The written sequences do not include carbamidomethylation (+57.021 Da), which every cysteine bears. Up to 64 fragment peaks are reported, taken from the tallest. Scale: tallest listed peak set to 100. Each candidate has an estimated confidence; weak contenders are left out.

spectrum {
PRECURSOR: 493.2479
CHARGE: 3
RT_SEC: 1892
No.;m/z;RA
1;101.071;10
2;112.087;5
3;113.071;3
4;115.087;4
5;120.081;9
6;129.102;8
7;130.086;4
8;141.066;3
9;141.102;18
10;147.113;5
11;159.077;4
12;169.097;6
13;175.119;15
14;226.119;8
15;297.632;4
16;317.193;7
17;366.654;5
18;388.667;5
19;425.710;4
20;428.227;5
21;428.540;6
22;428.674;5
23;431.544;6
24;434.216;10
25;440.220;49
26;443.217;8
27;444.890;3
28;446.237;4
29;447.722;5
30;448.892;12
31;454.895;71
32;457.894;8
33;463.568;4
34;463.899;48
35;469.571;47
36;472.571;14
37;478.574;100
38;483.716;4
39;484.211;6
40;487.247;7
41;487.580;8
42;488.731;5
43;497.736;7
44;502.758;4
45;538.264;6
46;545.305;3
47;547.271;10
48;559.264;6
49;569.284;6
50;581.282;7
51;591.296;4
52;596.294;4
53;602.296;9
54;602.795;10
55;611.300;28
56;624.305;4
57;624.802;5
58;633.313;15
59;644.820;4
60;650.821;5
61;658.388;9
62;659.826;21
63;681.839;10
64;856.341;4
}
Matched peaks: no ion series assigned
Ranked matches: unidentified

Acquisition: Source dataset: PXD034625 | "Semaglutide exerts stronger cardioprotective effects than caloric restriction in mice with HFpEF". Material from Mus musculus was analysed. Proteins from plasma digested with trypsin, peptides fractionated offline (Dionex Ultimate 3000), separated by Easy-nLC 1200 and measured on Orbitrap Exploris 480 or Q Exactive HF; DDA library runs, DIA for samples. Sample conditions: material: blood plasma. Peptides were generated by digestion with trypsin. These are HCD spectra.